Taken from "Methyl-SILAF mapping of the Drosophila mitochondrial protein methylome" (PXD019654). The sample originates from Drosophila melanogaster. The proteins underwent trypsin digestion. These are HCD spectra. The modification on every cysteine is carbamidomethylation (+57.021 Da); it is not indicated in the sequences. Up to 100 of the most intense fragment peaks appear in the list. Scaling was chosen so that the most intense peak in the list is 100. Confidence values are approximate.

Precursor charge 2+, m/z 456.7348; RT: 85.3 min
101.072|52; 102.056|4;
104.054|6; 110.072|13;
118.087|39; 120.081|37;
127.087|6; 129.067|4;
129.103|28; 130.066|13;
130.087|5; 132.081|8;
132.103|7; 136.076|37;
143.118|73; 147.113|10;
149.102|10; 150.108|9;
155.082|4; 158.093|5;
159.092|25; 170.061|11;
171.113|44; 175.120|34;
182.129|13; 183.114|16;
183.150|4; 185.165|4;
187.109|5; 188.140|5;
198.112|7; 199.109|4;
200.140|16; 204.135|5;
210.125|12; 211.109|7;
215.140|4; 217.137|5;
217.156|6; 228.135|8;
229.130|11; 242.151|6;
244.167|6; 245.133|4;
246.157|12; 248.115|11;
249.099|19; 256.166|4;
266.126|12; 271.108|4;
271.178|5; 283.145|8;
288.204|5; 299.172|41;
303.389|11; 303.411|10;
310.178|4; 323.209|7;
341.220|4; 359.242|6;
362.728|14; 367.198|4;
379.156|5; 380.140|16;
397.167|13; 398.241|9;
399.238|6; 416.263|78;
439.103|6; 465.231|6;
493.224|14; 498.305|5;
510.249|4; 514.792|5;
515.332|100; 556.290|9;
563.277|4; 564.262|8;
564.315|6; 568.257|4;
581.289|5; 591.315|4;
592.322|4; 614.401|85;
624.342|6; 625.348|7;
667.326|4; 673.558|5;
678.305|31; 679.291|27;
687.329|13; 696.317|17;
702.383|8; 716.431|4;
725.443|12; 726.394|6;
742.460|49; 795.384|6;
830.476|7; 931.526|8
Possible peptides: {"QHMLADVV": 0.99}
Molecular formula: C39H65N11O12S; Precursor mass error: +1.7 ppm; Share of listed intensity explained: 22%; Bonds covered: 6 of 7; Observed mass: 911.455 Da; Peptide ends: one end was not made by the enzyme; Residues the ladder does not order: Q1-H2
Fragment annotation: 101.07 -> a1, 104.05 -> Imm-M, 110.07 -> Imm-H, 118.09 -> y1, 217.16 -> y2, 248.12 -> b2-H2O, 249.10 -> b2-NH3, 266.13 -> b2, 379.16 -> b3-H2O, 380.14 -> b3-NH3, 397.17 -> b3, 493.22 -> b4-NH3, 510.25 -> b4, 563.28 -> b5-H2O, 564.26 -> b5-NH3, 581.29 -> b5, 678.31 -> b6-H2O, 679.29 -> b6-NH3, 696.32 -> b6, 795.38 -> b7